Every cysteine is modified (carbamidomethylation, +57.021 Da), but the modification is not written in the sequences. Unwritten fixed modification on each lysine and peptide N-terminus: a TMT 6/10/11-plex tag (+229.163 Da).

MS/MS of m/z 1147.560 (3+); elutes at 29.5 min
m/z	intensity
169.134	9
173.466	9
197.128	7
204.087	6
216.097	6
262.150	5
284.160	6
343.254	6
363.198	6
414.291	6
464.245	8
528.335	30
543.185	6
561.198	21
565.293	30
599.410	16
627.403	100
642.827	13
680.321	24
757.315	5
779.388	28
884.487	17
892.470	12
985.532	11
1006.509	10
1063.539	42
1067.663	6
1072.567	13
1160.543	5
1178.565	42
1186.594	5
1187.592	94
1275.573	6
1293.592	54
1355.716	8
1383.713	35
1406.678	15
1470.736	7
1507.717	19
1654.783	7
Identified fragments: int(VP-CO) at 169.134, int(VP) at 197.128, int(TN) at 216.097, y2 at 262.150, int(PVS) at 284.160, b1 at 343.254, y3 at 363.198, b2 at 414.291, y4 at 464.245, b3 at 528.335, int(PCTSD) at 561.198, y5 at 565.293, a4 at 599.410, b4 at 627.403, y6 at 680.321, y7 at 779.388, b6 at 884.487, y8 at 892.470, b7 at 985.532, y9 at 1006.509, y10 at 1063.539, b8 at 1072.567, y11-H2O at 1160.543, y11 at 1178.565, b9 at 1187.592, y12-H2O at 1275.573, y12 at 1293.592, a11 at 1355.716, b11 at 1383.713, y13 at 1406.678, b12 at 1470.736, y14 at 1507.717, y15 at 1654.783
Likeliest peptide: LANVPCTSDPVSTNTFTLDN(+0.98)GNIVDTTTSR, 0.99
PTMs: deamidation on N20
Molecular formula: C141[13C]4H235N38[15N]O55S
Matched intensity: 93%
Backbone bonds with an ion: 24 of 29
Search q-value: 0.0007
Precursor neutral mass: 3439.658 Da
Order taken from the database: P5-C6, P10-V11, T13-T15, S29-R30

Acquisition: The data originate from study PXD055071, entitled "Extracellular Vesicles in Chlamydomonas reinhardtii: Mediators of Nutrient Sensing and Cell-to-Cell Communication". The sample was sourced from Chlamydomonas reinhardtii. The sample: material: extracellular vesicles from culture medium. Proteins were digested with trypsin. The measurements used Orbitrap Fusion as the mass spectrometer and HCD for fragmentation.